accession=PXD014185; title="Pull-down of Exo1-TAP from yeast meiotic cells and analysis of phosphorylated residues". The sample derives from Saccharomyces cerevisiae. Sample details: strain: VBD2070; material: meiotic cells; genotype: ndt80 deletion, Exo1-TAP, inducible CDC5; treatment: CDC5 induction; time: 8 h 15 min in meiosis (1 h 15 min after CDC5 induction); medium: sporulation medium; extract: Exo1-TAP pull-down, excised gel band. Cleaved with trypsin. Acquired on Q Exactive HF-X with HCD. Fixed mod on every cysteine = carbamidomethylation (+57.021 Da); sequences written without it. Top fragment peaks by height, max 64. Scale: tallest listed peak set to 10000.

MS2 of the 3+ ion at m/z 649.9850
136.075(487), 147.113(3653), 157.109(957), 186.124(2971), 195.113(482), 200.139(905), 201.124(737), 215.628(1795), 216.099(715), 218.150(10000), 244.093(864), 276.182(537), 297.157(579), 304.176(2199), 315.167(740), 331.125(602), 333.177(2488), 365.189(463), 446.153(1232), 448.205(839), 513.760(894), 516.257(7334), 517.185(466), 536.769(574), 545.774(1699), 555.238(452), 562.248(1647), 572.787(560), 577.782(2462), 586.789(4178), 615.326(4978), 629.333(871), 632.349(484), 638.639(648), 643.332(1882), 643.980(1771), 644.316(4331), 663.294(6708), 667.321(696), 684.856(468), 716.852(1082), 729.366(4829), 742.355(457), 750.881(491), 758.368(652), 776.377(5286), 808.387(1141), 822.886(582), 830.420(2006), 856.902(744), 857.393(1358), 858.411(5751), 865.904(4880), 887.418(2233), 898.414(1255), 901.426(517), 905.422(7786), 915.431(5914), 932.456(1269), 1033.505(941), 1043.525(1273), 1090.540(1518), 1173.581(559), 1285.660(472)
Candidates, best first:
1. RFPDVNEGKEITNDDAK (0.99)
Theoretical neutral mass: 1946.9334 Da | Bond coverage: 14 of 16 | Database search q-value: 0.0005 | Protein match: Meiosis-specific component of synaptonemal complex axial element protein core (RED1, A7A1E4) | Protein positions: 660-676 | Precursor neutral mass: 1946.933 Da | Order taken from the database: R1-F2, P3-D4
Peaks accounted for:
- y1, 147.113
- GK internal, 186.124
- y2-H2O, 200.139
- y2-NH3, 201.124
- TN internal, 216.099
- y2, 218.150
- NE internal, 244.093
- a2, 276.182
- b2, 304.176
- y3-H2O, 315.167
- TND internal, 331.125
- y3, 333.177
- b6^2, 365.189
- TNDD internal, 446.153
- y4, 448.205
- b9-NH3^2, 513.760
- b4, 516.257
- y10-H2O^2, 536.769
- y10^2, 545.774
- PDVNE internal, 555.238
- y5, 562.248
- b10-H2O^2, 577.782
- b10^2, 586.789
- b5, 615.326
- b11^2, 643.332
- parent-H2O^3, 643.980
- parent-NH3^3, 644.316
- y6, 663.294
- y12^2, 667.321
- b12-H2O^2, 684.856
- y13^2, 716.852
- b6, 729.366
- b13-NH3^2, 742.355
- b13^2, 750.881
- y7-H2O, 758.368
- y7, 776.377
- b14^2, 808.387
- y15^2, 822.886
- a7, 830.420
- b15-H2O^2, 856.902
- b15-NH3^2, 857.393
- b7, 858.411
- b15^2, 865.904
- y8-H2O, 887.418
- b8-NH3, 898.414
- b16^2, 901.426
- y8, 905.422
- b8, 915.431
- b9, 1043.525
- y10, 1090.540
- b11, 1285.660